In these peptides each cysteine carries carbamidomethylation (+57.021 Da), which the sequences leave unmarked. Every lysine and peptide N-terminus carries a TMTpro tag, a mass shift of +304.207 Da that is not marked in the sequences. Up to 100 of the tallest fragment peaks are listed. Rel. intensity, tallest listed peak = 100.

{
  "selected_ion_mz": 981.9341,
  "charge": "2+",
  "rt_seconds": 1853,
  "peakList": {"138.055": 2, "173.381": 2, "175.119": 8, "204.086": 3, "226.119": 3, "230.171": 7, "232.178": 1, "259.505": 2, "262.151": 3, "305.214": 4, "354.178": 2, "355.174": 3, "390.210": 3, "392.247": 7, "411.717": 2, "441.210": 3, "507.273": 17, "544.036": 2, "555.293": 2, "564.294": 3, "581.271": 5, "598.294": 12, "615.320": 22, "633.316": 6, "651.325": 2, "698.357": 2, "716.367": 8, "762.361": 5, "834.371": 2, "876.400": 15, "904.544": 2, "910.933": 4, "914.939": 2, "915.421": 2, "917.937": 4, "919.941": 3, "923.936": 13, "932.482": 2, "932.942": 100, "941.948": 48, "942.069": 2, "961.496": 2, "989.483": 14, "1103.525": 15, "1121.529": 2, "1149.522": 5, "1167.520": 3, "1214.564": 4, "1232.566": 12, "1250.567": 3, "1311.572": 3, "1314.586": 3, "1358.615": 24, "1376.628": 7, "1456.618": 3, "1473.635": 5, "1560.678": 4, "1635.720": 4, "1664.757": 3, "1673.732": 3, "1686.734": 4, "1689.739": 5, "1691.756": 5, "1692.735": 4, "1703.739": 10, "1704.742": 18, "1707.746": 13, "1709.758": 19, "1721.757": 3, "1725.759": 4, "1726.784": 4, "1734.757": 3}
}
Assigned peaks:
932.942	precursor-H3PO4++
1358.615	y12-H3PO4
615.320	y5
507.273	b2
876.400	y7
1103.525	y9
989.483	y8
1232.566	y10
598.294	y5-NH3
716.367	y6
175.119	y1
392.247	b1
633.316	b4-H3PO4
1473.635	y13-H3PO4
762.361	b5-H3PO4
1149.522	b8-H3PO4
1214.564	y10-H2O
305.214	intact tag
262.151	y2
1250.567	b9-H3PO4
390.210	y3
226.119	internal-PQ
564.294	b3
441.210	internal-PQQS
354.178	internal-PQQ
698.357	y6-H2O
Best match: SDGS(+79.97)ENLCTPQQSR
Estimated confidence: 0.99
Chemical formula: C68[13C]7H125N22[15N]2O33PS
Monoisotopic mass: 1961.8475 Da
Mass error: +3.1 ppm
Intensity explained: 56%
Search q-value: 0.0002
Organism: Homo sapiens
Residues whose order the peaks leave open: P10-Q11

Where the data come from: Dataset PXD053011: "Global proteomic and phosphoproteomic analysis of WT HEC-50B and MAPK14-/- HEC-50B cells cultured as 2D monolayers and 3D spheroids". The specimen is from Homo sapiens. Experimental condition: strain: HEC-50B; material: cells; time: 12 days culture; extract: phosphopeptides (Fe-NTA enrichment); mixed conditions: wild type and MAPK14 knockout, 2D monolayer and 3D spheroid; fraction: 3. The proteins had been digested by trypsin. Instrument: Orbitrap Exploris 480 (fragmentation by HCD).